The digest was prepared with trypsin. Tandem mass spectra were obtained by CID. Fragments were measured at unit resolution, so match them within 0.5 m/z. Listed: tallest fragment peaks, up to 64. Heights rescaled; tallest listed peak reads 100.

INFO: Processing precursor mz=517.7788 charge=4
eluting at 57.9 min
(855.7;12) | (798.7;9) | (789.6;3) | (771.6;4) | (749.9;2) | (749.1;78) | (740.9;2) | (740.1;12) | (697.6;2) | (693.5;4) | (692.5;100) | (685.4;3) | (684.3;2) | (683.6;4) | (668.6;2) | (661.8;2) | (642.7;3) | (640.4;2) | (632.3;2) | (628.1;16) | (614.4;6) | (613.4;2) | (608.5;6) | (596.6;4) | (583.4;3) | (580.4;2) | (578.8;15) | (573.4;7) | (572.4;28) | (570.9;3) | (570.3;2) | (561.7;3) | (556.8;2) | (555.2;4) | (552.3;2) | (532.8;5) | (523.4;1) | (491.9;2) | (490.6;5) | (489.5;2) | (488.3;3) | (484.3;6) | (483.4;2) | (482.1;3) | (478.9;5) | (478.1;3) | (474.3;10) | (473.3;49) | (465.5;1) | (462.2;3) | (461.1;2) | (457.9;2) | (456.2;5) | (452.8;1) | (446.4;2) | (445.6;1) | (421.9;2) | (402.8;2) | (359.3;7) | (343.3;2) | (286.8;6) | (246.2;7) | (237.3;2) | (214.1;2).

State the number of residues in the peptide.
18 residues long.

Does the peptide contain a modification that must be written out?
Nope.

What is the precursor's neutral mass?
2067.086 Da, found by subtracting 1.00728 from the m/z and multiplying the difference by 4.

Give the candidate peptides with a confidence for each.
NIKHNGNITFDEIVNIAR - near certain

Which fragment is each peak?
246.2 -> y2 | 359.3 -> y3 | 473.3 -> y4 | 572.4 -> y5 | 685.4 -> y6 | 628.1 -> b11^2 | 692.5 -> b12^2 | 749.1 -> b13^2 | 798.7 -> b14^2 | 855.7 -> b15^2 | 740.1 -> b13-H2O^2 | 474.3 -> y4 13C | 573.4 -> y5 13C

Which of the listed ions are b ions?
b11, b12, b13, b14 and b15.

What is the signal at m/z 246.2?
That peak, m/z 246.2, is y2: the last 2 residues (AR), charge 1+.